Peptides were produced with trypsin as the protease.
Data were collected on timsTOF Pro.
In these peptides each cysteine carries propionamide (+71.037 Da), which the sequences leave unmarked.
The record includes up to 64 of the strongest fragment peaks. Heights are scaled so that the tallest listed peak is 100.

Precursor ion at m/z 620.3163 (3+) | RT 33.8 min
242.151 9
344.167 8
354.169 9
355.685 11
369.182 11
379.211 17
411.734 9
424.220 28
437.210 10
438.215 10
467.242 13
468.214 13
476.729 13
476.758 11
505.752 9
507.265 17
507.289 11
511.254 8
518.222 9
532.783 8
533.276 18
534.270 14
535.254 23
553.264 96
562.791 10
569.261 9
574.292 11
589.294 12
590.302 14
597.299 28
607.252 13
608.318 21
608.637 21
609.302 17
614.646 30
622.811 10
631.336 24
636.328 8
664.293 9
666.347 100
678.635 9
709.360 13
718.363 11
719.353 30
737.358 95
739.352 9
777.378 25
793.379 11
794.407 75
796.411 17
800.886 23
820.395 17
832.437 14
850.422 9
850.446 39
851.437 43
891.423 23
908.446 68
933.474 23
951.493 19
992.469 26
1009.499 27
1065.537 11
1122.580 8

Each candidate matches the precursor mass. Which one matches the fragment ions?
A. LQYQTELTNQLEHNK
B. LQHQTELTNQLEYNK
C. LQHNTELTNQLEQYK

B, that is, LQHQTELTNQLEYNK. In terms of matched b and y ions, the counts are 2 for A, 19 for B and 3 for C.

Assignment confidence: secure
Annotated peaks:
242.151: b2
369.182: b6 2+
379.211: b3
424.220: y3
467.242: b8-H2O 2+
507.265: b4
533.276: b9 2+
535.254: y4-H2O
553.264: y4
590.302: b5-H2O
597.299: b10 2+
608.318: b5
614.646: parent-NH3 3+
666.347: y5
709.360: b12-H2O 2+
718.363: b12 2+
719.353: b6-H2O
737.358: b6
777.378: y6-NH3
794.407: y6
800.886: y13-NH3 2+
832.437: b7-H2O
850.446: b7
891.423: y7-NH3
908.446: y7
933.474: b8-H2O
951.493: b8
992.469: y8-NH3
1009.499: y8
1065.537: b9
1122.580: y9